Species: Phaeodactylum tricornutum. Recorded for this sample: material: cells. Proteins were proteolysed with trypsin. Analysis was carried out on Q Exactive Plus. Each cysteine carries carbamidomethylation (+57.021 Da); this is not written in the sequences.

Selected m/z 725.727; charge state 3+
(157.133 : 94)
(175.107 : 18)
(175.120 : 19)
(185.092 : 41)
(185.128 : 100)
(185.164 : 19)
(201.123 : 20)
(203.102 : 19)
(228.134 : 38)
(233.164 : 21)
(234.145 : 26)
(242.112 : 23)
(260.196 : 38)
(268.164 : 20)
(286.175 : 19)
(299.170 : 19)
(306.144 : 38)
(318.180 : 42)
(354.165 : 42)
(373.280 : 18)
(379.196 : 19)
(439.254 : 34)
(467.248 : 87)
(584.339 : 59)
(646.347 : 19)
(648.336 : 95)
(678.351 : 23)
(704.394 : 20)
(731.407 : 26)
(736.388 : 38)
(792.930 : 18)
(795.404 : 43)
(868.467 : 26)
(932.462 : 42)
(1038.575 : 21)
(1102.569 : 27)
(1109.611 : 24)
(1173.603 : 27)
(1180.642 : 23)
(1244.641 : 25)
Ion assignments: 185.128 = b2+ | 648.336 = y6+ | 157.133 = a2+ | 584.339 = y6-CH4SO+ | 795.404 = y7+ | 318.180 = internal GFI | 932.462 = y8+ | 185.092 = internal TT-H2O | 306.144 = internal TGF | 736.388 = y14++ | 228.134 = internal VQ | 1173.603 = y11+ | 1102.569 = y10+ | 731.407 = y7-CH4SO+ | 868.467 = y8-CH4SO+ | 234.145 = y2+ | 1244.641 = y12+ | 1109.611 = y11-CH4SO+ | 1180.642 = y12-CH4SO+ | 1038.575 = y10-CH4SO+ | 704.394 = b7+ | 201.123 = internal LS | 268.164 = b3-H2O+ | 286.175 = b3+ | 203.102 = internal TT | 299.170 = internal VQA | 175.107 = internal TT-CO | 792.930 = y15++
Peptide matches: {"LATTGFIVQAAGIHFPGM(+15.99)LSK": "60%", "LATTGFIVQAAGIHFP(+15.99)GMLSK": "40%"}
The site of the modification is ambiguous.
Source protein: Protein fucoxanthin chlorophyll a/c protein (Lhcf16, B7FV42)
Organism: Phaeodactylum tricornutum
Neutral mass: 2174.159 Da